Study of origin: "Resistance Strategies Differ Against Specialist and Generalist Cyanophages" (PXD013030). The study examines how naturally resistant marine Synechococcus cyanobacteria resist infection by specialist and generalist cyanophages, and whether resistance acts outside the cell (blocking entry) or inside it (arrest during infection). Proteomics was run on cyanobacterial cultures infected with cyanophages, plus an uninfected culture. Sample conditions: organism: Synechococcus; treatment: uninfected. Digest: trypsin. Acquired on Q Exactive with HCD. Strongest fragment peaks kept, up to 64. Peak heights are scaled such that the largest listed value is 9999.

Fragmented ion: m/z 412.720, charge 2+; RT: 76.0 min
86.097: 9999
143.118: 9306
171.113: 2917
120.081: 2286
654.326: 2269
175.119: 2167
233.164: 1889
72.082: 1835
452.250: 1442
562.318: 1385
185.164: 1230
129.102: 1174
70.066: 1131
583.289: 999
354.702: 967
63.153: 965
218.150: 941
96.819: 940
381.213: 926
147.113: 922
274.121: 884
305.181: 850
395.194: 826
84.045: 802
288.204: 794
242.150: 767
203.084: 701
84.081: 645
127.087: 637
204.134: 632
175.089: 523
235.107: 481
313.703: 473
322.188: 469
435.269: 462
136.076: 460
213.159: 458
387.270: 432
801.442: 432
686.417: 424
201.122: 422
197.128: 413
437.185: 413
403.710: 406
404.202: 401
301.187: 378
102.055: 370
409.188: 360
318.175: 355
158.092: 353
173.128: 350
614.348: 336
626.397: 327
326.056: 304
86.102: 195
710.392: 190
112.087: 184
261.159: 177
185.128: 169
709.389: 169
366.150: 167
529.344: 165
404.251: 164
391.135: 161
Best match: GLAMAYAK
Confidence in the match: 99%
Chemical formula: C37H61N9O10S
Monoisotopic mass: 823.4262 Da
Explained intensity: 57%
Cleavages seen: 6 of 7
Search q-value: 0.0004
Neutral mass: 823.425 Da
Stretches of unproven order: G1-L2
Matched peaks:
86.097: 9999 [L/I immonium]
143.118: 9306 [a2]
171.113: 2917 [b2]
120.081: 2286 [?]
654.326: 2269 [y6]
175.119: 2167 [?]
233.164: 1889 [?]
72.082: 1835 [?]
452.250: 1442 [y4]
562.318: 1385 [?]
185.164: 1230 [?]
129.102: 1174 [y1-H2O]
70.066: 1131 [?]
583.289: 999 [y5]
354.702: 967 [?]
63.153: 965 [?]
218.150: 941 [y2]
96.819: 940 [?]
381.213: 926 [y3]
147.113: 922 [y1]
274.121: 884 [int. AMA]
305.181: 850 [?]
395.194: 826 [?]
84.045: 802 [?]
288.204: 794 [?]
242.150: 767 [b3]
203.084: 701 [int. AM]
84.081: 645 [K-NH3 immonium]
127.087: 637 [?]
204.134: 632 [?]
175.089: 523 [int. AM-CO]
235.107: 481 [int. AY]
313.703: 473 [?]
322.188: 469 [?]
435.269: 462 [?]
136.076: 460 [Y immonium]
213.159: 458 [?]
387.270: 432 [?]
801.442: 432 [?]
686.417: 424 [?]
201.122: 422 [y2-NH3]
197.128: 413 [?]
437.185: 413 [int. AMAY]
403.710: 406 [precursor-H2O++]
404.202: 401 [?]
301.187: 378 [?]
102.055: 370 [?]
409.188: 360 [?]
318.175: 355 [?]
158.092: 353 [?]
173.128: 350 [?]
614.348: 336 [?]
626.397: 327 [?]
326.056: 304 [?]
86.102: 195 [?]
710.392: 190 [?]
112.087: 184 [?]
261.159: 177 [?]
185.128: 169 [int. LA]
709.389: 169 [?]
366.150: 167 [int. MAY]
529.344: 165 [?]
404.251: 164 [?]
391.135: 161 [?]
Apparently also in the isolation window: LFGTVTGK (2+), giving y2 204.134, b2 261.159, y3 305.181, y4 404.251, y6 562.318, y7 709.389